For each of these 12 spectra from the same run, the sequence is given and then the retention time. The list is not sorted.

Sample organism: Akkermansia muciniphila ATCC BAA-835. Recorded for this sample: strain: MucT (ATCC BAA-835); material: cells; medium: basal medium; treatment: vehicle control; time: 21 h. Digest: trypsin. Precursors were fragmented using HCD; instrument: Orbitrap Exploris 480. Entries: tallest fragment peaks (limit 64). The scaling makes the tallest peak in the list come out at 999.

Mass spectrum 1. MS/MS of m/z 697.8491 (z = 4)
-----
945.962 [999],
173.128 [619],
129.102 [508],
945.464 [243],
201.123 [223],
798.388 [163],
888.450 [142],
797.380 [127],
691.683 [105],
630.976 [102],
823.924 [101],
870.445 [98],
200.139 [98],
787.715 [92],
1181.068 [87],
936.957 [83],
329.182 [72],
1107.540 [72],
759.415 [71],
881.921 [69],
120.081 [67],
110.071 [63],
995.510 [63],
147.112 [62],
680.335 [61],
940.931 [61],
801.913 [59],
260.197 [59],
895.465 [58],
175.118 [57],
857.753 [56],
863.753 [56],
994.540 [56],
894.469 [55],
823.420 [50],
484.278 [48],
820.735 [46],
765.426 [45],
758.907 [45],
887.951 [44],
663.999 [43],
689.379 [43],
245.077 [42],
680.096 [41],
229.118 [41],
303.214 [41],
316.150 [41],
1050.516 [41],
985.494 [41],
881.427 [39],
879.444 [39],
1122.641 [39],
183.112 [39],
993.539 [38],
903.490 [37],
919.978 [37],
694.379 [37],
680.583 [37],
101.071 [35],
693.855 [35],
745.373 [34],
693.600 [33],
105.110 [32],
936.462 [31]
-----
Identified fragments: 147.112 y1 +K, 260.197 y2 +L, 745.373 y12 2+, 801.913 y13 2+ +I, 870.445 y14 2+ +H, 919.978 y15 2+ +V, 985.494 y16 2+ +M, 1107.540 y18 2+ +DE, 1181.068 y19 2+ +F, 787.715 y19 3+, 820.735 y20 3+ +V, 863.753 y21 3+ +E, 200.139 b2 +AK, 329.182 b3 +E, 881.427 b22 3+, 129.102 y1-H2O, 183.112 b2-NH3, 101.071 immonium Q, 110.071 immonium H, 120.081 immonium F
ID: AKEVFDEMVHIEEEEKQKAEELK
ID confidence: near certain
Next best: none
Further peaks fit a co-eluting peptide: TVDEECYKKVEAYLDRK, charge 3, m/z 697.01; its peaks: 201.123 b2, 303.214 y2, 316.150 b3, 765.426 y6, 894.469 y7, 993.539 y8
Elution time: 30.2 minutes

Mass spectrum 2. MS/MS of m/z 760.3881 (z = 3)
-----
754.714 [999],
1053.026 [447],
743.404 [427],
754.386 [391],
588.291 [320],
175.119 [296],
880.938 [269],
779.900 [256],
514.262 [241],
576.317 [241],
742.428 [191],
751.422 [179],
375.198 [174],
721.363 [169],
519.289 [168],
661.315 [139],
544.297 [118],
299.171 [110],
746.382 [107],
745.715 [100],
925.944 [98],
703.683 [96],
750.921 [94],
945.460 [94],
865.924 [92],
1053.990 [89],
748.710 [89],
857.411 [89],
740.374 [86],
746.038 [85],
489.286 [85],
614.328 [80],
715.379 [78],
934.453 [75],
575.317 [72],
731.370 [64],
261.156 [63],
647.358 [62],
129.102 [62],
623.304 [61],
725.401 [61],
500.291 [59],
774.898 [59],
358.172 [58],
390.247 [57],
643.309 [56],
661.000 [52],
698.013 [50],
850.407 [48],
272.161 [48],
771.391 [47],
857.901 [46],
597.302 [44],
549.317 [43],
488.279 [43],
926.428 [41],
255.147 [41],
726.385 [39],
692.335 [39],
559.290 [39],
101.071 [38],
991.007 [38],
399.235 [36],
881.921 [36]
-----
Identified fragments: 175.119 y1 +R, 390.247 y3 +SK, 519.289 y4 +E, 731.370 y6 +PD, 544.297 y9 2+ +TVR, 715.379 y12 2+ +GRE, 779.900 y13 2+ +E, 865.924 y15 2+ +GD, 934.453 y16 2+ +H, 661.000 y17 3+ +L, 703.683 y18 3+ +Q, 299.171 b3 +AVQ, 549.317 b5 +LH, 721.363 b7 +GD, 850.407 b8 +E, 774.898 b14 2+, 880.938 b16 2+ +PD, 945.460 b17 2+ +E, 1053.026 b19 2+ +SK, 771.391 y13-NH3 2+, 857.411 y15-NH3 2+, 925.944 y16-NH3 2+, 754.386 parent-H2O 3+, 754.714 parent-NH3 3+, 101.071 immonium Q
ID: AVQLHGDEGRETVRPDESKR
ID confidence: near certain
Next best: none
Elution time: 9.1 minutes

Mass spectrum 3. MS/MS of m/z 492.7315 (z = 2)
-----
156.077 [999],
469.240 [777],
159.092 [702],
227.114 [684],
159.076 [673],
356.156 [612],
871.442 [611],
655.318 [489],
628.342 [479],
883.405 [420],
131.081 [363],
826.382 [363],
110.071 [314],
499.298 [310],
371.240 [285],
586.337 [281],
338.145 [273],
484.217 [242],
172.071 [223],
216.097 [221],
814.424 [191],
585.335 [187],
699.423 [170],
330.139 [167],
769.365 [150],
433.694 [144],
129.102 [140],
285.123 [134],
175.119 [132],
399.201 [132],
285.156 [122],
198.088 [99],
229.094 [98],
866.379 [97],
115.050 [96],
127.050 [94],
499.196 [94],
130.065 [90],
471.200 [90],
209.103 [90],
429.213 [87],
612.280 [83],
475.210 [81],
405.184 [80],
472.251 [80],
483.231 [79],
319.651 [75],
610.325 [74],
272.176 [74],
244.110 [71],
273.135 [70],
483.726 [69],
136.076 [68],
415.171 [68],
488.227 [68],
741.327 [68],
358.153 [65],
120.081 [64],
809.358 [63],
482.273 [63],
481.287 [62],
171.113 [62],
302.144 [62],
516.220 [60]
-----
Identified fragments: 156.077 y1 +H, 227.114 y2 +A, 356.156 y3 +E, 469.240 y4 +L, 655.318 y5 +W, 769.365 y6 +N, 826.382 y7 +G, 883.405 y8 +G, 159.076 b2 +TG, 216.097 b3 +G, 330.139 b4 +N, 516.220 b5 +W, 209.103 y2-H2O, 338.145 y3-H2O, 809.358 y7-NH3, 405.184 y7-NH3 2+, 866.379 y8-NH3, 433.694 y8-NH3 2+, 198.088 b3-H2O, 499.196 b5-NH3, 612.280 b6-NH3, 131.081 a2, 302.144 a4, 488.227 a5, 483.726 parent-H2O 2+, 484.217 parent-NH3 2+, 115.050 int GG, 172.071 int GN, 229.094 int GGN, 358.153 int GNW, 415.171 int GGNW, 429.213 int WLE, 110.071 immonium H, 159.092 immonium W
ID: TGGNWLEAH
ID confidence: near certain
Next best: none
Further peaks fit a co-eluting peptide: LGWEQPVR, charge 2, m/z 492.77; its peaks: 171.113 b2, 175.119 y1, 371.240 y3, 499.298 y4, 628.342 y5, 814.424 y6, 871.442 y7
Elution time: 23.6 minutes

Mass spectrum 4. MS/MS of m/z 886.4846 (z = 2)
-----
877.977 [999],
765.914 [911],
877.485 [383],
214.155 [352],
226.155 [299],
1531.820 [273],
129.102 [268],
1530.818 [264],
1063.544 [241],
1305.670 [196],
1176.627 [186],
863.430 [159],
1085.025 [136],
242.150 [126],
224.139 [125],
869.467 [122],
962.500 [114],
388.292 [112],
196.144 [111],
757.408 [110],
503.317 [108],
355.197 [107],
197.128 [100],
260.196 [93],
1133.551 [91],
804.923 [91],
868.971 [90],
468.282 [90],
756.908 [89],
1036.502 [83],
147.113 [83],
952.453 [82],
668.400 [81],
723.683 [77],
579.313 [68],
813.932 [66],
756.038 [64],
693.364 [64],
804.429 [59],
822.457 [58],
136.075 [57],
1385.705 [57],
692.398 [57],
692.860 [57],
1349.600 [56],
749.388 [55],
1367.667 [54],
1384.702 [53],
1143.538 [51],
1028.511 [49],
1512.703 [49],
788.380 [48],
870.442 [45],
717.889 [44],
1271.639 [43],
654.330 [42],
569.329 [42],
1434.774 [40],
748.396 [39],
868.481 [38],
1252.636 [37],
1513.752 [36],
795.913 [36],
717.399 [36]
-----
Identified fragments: 147.113 y1 +K, 260.196 y2 +L, 388.292 y3 +K, 503.317 y4 +D, 749.388 y6 +MD, 863.430 y7 +N, 962.500 y8 +V, 1063.544 y9 +T, 1176.627 y10 +L, 1305.670 y11 +E, 1530.818 y13 +PK, 765.914 y13 2+, 822.457 y14 2+ +L, 242.150 b2 +QL, 129.102 y1-H2O, 756.908 y13-H2O 2+, 757.408 y13-NH3 2+, 813.932 y14-NH3 2+, 224.139 b2-H2O, 579.313 b5-NH3, 692.398 b6-NH3, 1252.636 b11-NH3, 1367.667 b12-NH3, 804.429 b14-H2O 2+, 804.923 b14-NH3 2+, 214.155 a2, 877.485 parent-H2O 2+, 877.977 parent-NH3 2+, 226.155 int PK, 355.197 int PKE, 468.282 int LPKE, 569.329 int PKELT, 668.400 int PKELTV, 1531.820 y13 iso1
ID: QLPKELTVNMDDKLK
ID confidence: near certain
Next best: none
Elution time: 24.6 minutes

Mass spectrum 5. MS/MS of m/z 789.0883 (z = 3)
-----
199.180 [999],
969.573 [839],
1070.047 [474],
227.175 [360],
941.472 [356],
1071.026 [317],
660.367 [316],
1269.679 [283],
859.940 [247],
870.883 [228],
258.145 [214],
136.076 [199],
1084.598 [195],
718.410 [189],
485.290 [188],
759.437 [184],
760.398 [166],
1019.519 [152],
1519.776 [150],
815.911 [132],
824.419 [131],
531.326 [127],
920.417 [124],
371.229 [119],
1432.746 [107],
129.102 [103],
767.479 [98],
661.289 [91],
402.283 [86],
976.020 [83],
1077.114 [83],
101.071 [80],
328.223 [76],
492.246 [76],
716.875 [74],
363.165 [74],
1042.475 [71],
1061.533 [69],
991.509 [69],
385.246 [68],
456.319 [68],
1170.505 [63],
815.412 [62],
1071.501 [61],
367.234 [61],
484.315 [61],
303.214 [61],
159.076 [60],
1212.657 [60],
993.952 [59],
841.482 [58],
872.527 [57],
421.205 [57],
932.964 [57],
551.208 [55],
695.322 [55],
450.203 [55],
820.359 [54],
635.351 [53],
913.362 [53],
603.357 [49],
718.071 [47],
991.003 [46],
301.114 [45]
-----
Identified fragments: 303.214 y2 +RK, 402.283 y3 +V, 531.326 y4 +E, 660.367 y5 +E, 759.437 y6 +V, 872.527 y7 +L, 969.573 y8 +P, 485.290 y8 2+, 1084.598 y9 +D, 1212.657 y10 +Q, 1269.679 y11 +G, 635.351 y11 2+, 1432.746 y12 +Y, 716.875 y12 2+, 1519.776 y13 +S, 760.398 y13 2+, 824.419 y14 2+ +Q, 859.940 y15 2+ +A, 941.472 y16 2+ +Y, 991.003 y17 2+ +V, 1019.519 y18 2+ +G, 1070.047 y19 2+ +T, 227.175 b2 +LI, 328.223 b3 +T, 385.246 b4 +G, 484.315 b5 +V, 718.410 b7 +YA, 129.102 y1-H2O, 815.412 y14-H2O 2+, 815.911 y14-NH3 2+, 932.964 y16-NH3 2+, 1061.533 y19-NH3 2+, 367.234 b4-H2O, 199.180 a2, 456.319 a5, 159.076 int TG, 258.145 int TGV, 301.114 int GQD, 363.165 int YAQ, 371.229 int ITGV, 421.205 int TGVY, 101.071 immonium Q, 136.076 immonium Y, 991.509 y17 2+ iso1
ID: LITGVYAQSYGQDPLVEEVRK
ID confidence: near certain
Next best: none
Elution time: 30.2 minutes

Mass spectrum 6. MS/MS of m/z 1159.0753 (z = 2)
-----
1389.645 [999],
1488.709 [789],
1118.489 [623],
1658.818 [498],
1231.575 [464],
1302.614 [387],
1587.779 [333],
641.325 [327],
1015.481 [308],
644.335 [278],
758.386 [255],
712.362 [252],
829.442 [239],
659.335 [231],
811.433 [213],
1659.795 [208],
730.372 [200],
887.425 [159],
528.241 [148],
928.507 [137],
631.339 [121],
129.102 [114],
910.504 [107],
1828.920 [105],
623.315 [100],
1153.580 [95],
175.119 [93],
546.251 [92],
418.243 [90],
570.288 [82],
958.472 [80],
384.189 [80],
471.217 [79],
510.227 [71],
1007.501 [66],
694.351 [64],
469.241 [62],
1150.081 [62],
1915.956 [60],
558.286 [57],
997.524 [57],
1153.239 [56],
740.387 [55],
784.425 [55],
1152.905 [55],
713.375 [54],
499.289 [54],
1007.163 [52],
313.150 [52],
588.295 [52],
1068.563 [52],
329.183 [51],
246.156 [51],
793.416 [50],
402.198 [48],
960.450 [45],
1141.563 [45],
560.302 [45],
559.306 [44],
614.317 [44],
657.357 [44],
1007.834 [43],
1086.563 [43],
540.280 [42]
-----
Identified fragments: 175.119 y1 +R, 246.156 y2 +A, 418.243 y4 +TA, 644.335 y6 +PE, 758.386 y7 +N, 887.425 y8 +E, 1015.481 y10 +GA, 1118.489 y11 +C, 1231.575 y12 +I, 1302.614 y13 +A, 1389.645 y14 +S, 1488.709 y15 +V, 1587.779 y16 +V, 1658.818 y17 +A, 1828.920 y19 +GI, 1915.956 y20 +S, 402.198 b5, 546.251 b7 +SG, 659.335 b8 +I, 730.372 b9 +A, 829.442 b10 +V, 928.507 b11 +V, 313.150 b4-H2O, 384.189 b5-H2O, 471.217 b6-H2O, 528.241 b7-H2O, 641.325 b8-H2O, 712.362 b9-H2O, 811.433 b10-H2O, 910.504 b11-H2O, 997.524 b12-H2O, 1068.563 b13-H2O, 631.339 a8, 1150.081 parent-H2O 2+, 329.183 int ASGI
ID: ATGTASGIAVVSAICGAENPETAAR
ID confidence: near certain
Next best: none
Elution time: 39.8 minutes

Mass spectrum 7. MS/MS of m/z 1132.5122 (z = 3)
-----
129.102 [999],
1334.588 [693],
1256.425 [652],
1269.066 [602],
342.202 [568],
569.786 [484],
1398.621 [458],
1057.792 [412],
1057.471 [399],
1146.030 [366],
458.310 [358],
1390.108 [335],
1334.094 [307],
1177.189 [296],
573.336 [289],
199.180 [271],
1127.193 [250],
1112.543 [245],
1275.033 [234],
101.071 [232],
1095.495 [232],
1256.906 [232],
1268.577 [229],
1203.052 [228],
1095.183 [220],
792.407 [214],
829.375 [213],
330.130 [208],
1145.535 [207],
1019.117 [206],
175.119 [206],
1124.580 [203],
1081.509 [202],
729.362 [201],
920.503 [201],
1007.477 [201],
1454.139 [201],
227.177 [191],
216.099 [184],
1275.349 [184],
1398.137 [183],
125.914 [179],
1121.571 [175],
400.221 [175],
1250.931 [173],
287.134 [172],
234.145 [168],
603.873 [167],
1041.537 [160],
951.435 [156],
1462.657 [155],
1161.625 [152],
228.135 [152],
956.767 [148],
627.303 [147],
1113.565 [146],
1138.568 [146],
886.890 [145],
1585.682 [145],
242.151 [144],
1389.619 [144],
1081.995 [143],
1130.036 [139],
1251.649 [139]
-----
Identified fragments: 175.119 y1 +R, 458.310 y4 +IIG, 573.336 y5 +D, 1138.568 y9, 569.786 y9 2+, 627.303 y10 2+ +D, 829.375 y14 2+, 886.890 y15 2+ +D, 1007.477 y17 2+ +LK, 1145.535 y19 2+ +EF, 1203.052 y20 2+ +D, 1268.577 y21 2+ +M, 1334.094 y22 2+ +M, 1398.137 y23 2+ +Q, 227.177 b2 +IL, 342.202 b3 +D, 729.362 b6 +MQQ, 1389.619 y23-NH3 2+, 199.180 a2, 101.071 immonium Q, 1146.030 y19 2+ iso1, 1334.588 y22 2+ iso1
ID: ILDMQQMMDEFLKDSAMDDYRMDDIIGR
ID confidence: near certain
Next best: none
Elution time: 55.7 minutes

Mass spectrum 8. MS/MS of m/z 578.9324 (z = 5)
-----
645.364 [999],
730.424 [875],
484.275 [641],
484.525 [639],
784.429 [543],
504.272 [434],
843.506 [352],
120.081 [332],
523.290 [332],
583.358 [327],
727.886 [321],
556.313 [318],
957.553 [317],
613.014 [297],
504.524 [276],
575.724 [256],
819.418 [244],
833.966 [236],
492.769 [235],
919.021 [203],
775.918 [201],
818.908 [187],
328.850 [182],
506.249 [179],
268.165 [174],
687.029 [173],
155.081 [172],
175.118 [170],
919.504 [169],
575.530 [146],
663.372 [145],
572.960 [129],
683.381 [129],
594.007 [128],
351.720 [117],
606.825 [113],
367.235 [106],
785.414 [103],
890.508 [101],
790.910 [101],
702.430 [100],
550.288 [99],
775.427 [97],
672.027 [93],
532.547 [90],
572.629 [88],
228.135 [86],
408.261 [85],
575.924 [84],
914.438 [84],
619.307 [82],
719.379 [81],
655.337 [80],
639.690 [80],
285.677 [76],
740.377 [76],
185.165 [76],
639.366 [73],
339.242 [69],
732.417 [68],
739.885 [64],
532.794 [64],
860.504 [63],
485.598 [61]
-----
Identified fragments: 175.118 y1 +R, 285.677 y5 2+, 492.769 y8 2+ +ERE, 328.850 y8 3+, 550.288 y9 2+ +D, 606.825 y10 2+ +I, 663.372 y11 2+ +L, 727.886 y12 2+ +E, 485.598 y12 3+, 784.429 y13 2+ +I, 523.290 y13 3+, 833.966 y14 2+ +V, 890.508 y15 2+ +L, 594.007 y15 3+, 919.021 y16 2+ +G, 613.014 y16 3+, 645.364 y17 3+ +P, 683.381 y18 3+ +N, 583.358 b5, 730.424 b6 +F, 843.506 b7 +L, 957.553 b8 +N, 556.313 b10 2+ +PG, 719.379 y12-NH3 2+, 775.427 y13-H2O 2+, 775.918 y13-NH3 2+, 702.430 a6, 575.530 parent-NH3 5+, 155.081 int PG, 228.135 int LN, 268.165 int PGL, 367.235 int PGLV, 120.081 immonium F
ID: LRELAFLNPGLVIELIDEREAPARR
ID confidence: near certain
Next best: none
Elution time: 47.9 minutes

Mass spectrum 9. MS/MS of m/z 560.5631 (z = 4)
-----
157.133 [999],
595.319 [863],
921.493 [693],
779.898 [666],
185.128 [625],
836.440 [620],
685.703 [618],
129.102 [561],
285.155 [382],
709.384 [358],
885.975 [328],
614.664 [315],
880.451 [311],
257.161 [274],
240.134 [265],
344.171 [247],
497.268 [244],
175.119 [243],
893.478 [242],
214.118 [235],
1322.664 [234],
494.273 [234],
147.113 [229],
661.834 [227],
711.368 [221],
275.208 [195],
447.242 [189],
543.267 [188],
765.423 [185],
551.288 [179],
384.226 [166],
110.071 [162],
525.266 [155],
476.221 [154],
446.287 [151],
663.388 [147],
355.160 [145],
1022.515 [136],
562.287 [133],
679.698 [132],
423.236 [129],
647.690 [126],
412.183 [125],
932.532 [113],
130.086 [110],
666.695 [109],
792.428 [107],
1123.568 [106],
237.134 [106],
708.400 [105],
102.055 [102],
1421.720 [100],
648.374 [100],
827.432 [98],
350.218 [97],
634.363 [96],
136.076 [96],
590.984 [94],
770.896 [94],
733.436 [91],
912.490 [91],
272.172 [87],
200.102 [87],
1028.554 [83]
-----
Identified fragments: 147.113 y1 +K, 275.208 y2 +K, 663.388 y5 +MKE, 792.428 y6 +E, 893.478 y7 +T, 447.242 y7 2+, 1022.515 y8 +E, 1123.568 y9 +T, 562.287 y9 2+, 1322.664 y12 +GAA, 661.834 y12 2+, 1421.720 y13 +V, 711.368 y13 2+, 779.898 y14 2+ +H, 836.440 y15 2+ +I, 885.975 y16 2+ +V, 590.984 y16 3+, 921.493 y17 2+ +A, 614.664 y17 3+, 647.690 y18 3+ +V, 666.695 y19 3+ +G, 685.703 y20 3+ +G, 709.384 y21 3+ +A, 185.128 b2 +LA, 129.102 y1-H2O, 130.086 y1-NH3, 770.896 y14-H2O 2+, 827.432 y15-H2O 2+, 912.490 y17-H2O 2+, 157.133 a2, 200.102 int GAA, 214.118 int GGV, 237.134 int HV, 285.155 int AGGV, 350.218 int VIH, 102.055 immonium E, 110.071 immonium H
ID: LAGGVAVIHVGAATETEMKEKK
ID confidence: very likely
Next best: none
Elution time: 21.8 minutes

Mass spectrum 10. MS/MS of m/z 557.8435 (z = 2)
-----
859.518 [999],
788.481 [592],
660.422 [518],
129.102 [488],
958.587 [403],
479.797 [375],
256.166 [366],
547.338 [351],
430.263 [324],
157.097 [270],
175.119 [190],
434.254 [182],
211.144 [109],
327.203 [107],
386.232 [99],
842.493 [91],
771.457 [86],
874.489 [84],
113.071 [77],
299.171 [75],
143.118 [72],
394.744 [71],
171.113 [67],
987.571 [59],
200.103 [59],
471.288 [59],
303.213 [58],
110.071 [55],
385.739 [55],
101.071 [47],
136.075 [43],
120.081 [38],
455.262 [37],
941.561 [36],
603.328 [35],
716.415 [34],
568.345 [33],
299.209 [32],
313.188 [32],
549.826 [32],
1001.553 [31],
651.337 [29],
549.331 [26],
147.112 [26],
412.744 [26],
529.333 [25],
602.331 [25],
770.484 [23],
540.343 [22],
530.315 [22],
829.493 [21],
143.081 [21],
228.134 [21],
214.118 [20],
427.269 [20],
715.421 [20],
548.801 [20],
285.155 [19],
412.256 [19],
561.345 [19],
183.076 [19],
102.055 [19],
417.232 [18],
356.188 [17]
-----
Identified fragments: 175.119 y1 +R, 303.213 y2 +K, 434.254 y3 +M, 547.338 y4 +L, 660.422 y5 +L, 788.481 y6 +Q, 394.744 y6 2+, 859.518 y7 +A, 430.263 y7 2+, 958.587 y8 +V, 479.797 y8 2+, 529.333 y9 2+ +V, 157.097 b2 +GV, 256.166 b3 +V, 327.203 b4 +A, 455.262 b5 +Q, 568.345 b6 +L, 417.232 y3-NH3, 530.315 y4-NH3, 771.457 y6-NH3, 386.232 y6-NH3 2+, 842.493 y7-NH3, 941.561 y8-NH3, 471.288 y8-NH3 2+, 129.102 a2, 299.209 a4, 427.269 a5, 549.331 parent-NH3 2+, 143.118 int VA-CO, 171.113 int VA, 200.103 int AQ, 299.171 int VAQ, 313.188 int AQL, 412.256 int VAQL, 101.071 immonium Q
ID: GVVAQLLMKR
ID confidence: near certain
Next best: none
Elution time: 27.4 minutes

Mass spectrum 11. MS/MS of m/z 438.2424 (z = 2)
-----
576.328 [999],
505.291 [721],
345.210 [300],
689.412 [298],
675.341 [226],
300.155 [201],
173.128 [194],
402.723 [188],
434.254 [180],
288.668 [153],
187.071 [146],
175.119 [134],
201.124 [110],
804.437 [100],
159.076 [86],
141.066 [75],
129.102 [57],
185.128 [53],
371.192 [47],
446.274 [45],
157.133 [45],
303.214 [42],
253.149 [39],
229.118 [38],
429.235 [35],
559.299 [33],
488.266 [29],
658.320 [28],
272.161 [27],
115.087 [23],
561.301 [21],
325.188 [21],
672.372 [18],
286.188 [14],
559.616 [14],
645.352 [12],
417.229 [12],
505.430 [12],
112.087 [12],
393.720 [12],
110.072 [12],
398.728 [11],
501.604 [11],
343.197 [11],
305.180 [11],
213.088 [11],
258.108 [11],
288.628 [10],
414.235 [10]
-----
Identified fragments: 175.119 y1 +R, 303.214 y2 +K, 434.254 y3 +M, 505.291 y4 +A, 253.149 y4 2+, 576.328 y5 +A, 288.668 y5 2+, 689.412 y6 +L, 345.210 y6 2+, 804.437 y7 +D, 402.723 y7 2+, 187.071 b2 +AD, 300.155 b3 +L, 371.192 b4 +A, 286.188 y2-NH3, 417.229 y3-NH3, 488.266 y4-NH3, 559.299 y5-NH3, 393.720 y7-H2O 2+, 159.076 a2, 272.161 a3, 343.197 a4, 429.235 parent-H2O 2+, 157.133 int LA-CO, 185.128 int LA, 201.124 int DL-CO, 229.118 int DL, 112.087 immonium R-NH3
ID: ADLAAMKR
ID confidence: near certain
Next best: none
Elution time: 10.4 minutes

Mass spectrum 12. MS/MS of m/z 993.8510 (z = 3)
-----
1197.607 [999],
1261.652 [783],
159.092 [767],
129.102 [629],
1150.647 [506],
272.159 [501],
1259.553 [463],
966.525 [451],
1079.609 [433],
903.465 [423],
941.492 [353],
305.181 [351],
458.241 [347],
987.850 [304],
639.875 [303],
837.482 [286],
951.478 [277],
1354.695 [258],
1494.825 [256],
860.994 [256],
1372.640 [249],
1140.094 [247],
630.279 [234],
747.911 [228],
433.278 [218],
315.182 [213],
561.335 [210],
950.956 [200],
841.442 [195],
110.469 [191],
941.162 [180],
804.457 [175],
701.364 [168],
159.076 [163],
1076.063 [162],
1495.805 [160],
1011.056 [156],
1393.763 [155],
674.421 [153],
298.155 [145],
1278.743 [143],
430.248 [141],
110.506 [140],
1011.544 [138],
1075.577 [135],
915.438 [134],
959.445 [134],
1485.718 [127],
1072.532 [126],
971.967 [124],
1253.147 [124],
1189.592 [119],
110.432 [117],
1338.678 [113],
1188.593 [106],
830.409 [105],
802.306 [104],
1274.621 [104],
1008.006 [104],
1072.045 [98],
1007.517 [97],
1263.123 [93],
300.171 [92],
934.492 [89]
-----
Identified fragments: 305.181 y3 +SAK, 433.278 y4 +K, 561.335 y5 +Q, 674.421 y6 +I, 837.482 y7 +Y, 966.525 y8 +E, 1079.609 y9 +I, 1150.647 y10 +A, 1278.743 y11 +K, 639.875 y11 2+, 1393.763 y12 +D, 1494.825 y13 +T, 747.911 y13 2+, 804.457 y14 2+ +I, 860.994 y15 2+ +I, 1011.056 y18 2+ +NAD, 1075.577 y19 2+ +E, 1140.094 y20 2+ +E, 1197.607 y21 2+ +D, 1261.652 y22 2+ +K, 1354.695 y23 2+ +W, 903.465 y23 3+, 941.162 y24 3+ +L, 159.076 b2 +SA, 272.159 b3 +L, 458.241 b4 +W, 701.364 b6 +KD, 830.409 b7 +E, 959.445 b8 +E, 1259.553 b11 +NAD, 630.279 b11 2+, 1372.640 b12 +I, 1485.718 b13 +I, 915.438 b16 2+ +TDK, 950.956 b17 2+ +A, 1007.517 b18 2+ +I, 1072.045 b19 2+ +E, 129.102 y1-H2O, 1188.593 y21-H2O 2+, 1253.147 y22-NH3 2+, 430.248 a4, 987.850 parent-H2O 3+, 300.171 int LW, 315.182 int WK, 159.092 immonium W, 941.492 y24 3+ iso1
ID: SALWKDEENADIITDKAIEYIQKSAK
ID confidence: near certain
Next best: none
Elution time: 40.3 minutes